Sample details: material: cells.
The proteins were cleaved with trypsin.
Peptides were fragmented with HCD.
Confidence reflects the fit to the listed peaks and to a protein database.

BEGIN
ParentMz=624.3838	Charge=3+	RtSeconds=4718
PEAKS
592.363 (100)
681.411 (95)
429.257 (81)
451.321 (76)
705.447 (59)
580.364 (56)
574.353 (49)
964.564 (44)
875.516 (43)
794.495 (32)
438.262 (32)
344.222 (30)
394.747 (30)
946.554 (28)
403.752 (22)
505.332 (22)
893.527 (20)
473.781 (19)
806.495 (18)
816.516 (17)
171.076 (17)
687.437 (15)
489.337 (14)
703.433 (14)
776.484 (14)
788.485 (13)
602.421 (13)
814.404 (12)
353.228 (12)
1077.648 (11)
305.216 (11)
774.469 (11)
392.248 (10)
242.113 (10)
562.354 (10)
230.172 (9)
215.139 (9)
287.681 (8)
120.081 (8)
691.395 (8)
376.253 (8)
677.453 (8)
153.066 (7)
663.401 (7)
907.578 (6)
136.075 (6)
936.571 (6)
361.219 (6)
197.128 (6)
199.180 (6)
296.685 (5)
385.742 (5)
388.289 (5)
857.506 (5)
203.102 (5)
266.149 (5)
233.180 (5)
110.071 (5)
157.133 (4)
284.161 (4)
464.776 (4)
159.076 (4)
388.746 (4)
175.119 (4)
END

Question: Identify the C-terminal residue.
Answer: K = lysine.

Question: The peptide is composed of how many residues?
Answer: Residue count: 12.

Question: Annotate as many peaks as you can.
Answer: [(451.32, "y1"), (580.36, "y2"), (681.41, "y3"), (794.50, "y4"), (907.58, "y5"), (392.25, "b1"), (505.33, "b2"), (592.36, "b3"), (705.45, "b4"), (806.50, "b5"), (893.53, "b6"), (964.56, "b7"), (1077.65, "b8"), (562.35, "y2-H2O"), (663.40, "y3-H2O"), (776.48, "y4-H2O"), (388.75, "y4-H2O(2+)"), (574.35, "b3-H2O"), (687.44, "b4-H2O"), (788.49, "b5-H2O"), (875.52, "b6-H2O"), (946.55, "b7-H2O"), (677.45, "a4"), (936.57, "a7"), (159.08, "int SA"), (197.13, "int IT-H2O"), (215.14, "int IT"), (305.22, "intact tag")]

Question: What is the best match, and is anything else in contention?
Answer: (tmtpro)-SISITSALLTEK(tmtpro)
How sure: 0.99